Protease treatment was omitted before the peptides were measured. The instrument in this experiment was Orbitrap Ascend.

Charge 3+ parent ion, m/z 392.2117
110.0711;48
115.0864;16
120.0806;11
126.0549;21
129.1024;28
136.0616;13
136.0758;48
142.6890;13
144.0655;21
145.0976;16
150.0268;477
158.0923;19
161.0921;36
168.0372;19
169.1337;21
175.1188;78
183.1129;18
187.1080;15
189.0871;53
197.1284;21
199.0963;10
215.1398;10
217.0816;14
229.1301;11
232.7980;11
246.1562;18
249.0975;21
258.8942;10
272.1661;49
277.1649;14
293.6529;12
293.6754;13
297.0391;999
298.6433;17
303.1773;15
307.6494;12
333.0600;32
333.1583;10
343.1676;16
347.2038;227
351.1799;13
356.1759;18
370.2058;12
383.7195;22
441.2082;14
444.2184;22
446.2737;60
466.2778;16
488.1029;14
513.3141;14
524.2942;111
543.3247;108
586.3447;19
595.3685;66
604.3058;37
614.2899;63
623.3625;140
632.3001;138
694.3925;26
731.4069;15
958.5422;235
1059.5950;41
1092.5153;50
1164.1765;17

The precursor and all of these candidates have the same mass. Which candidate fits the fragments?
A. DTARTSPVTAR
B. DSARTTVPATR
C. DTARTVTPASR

It's A: DTARTSPVTAR. Match counts for b and y ions: 12 for A, 6 for B and 6 for C.

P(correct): 99%
Assigned peaks: 175.1188: y1, 246.1562: y2, 347.2038: y3, 446.2737: y4, 543.3247: y5, 272.1661: y5 2+, 731.4069: y7, 958.5422: y9, 1059.5950: y10, 217.0816: b2, 444.2184: b4, 632.3001: b6, 158.0923: y1-NH3, 229.1301: y2-NH3, 614.2899: b6-H2O, 307.6494: b6-H2O 2+, 356.1759: b7-H2O 2+, 189.0871: a2, 604.3058: a6